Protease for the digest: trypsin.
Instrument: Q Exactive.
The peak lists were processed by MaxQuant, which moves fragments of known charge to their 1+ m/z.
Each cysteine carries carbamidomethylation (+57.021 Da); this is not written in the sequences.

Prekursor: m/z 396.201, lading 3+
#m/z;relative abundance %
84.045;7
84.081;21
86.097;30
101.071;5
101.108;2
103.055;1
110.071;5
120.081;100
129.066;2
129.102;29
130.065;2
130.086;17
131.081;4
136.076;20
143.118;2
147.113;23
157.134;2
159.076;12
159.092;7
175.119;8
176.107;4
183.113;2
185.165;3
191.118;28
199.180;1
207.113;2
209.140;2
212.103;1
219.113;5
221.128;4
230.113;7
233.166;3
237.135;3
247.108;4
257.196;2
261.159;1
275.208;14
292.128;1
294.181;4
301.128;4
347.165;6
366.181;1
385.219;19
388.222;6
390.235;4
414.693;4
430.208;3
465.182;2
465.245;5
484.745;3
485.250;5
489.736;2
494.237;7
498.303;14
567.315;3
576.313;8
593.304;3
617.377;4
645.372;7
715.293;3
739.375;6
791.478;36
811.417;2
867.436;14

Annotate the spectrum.
147.11 (y1 +K), 275.21 (y2 +K), 390.24 (y3 +D), 576.31 (y4 +W), 739.38 (y5 +Y), 867.44 (y7 +GA), 484.75 (y8^2 +T), 219.11 (b2 +AF), 129.10 (y1-H2O), 130.09 (y1-NH3), 257.20 (y2-H2O), 430.21 (b5-H2O), 191.12 (a2), 101.07 (int(GA-CO)), 129.07 (int(GA)), 131.08 (int(TG-CO)), 159.08 (int(TG)), 212.10 (int(TGA-H2O)), 230.11 (int(TGA)), 292.13 (int(GAY)), 84.08 (imm K-NH3), 101.11 (imm K), 120.08 (imm F), 136.08 (imm Y), 159.09 (imm W)

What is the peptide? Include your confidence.
AFTGAYWDKK
Confidence in the match: near certain

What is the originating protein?
Peptide-methionine (R)-S-oxide reductase (NEMVEDRAFT_v1g90236, A7RQQ7), residues 26 to 35.

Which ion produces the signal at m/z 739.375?
At m/z 739.375 the ion is y5, which denotes the last 5 residues (YWDKK), charge 1+.

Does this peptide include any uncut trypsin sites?
1 in total, after K9.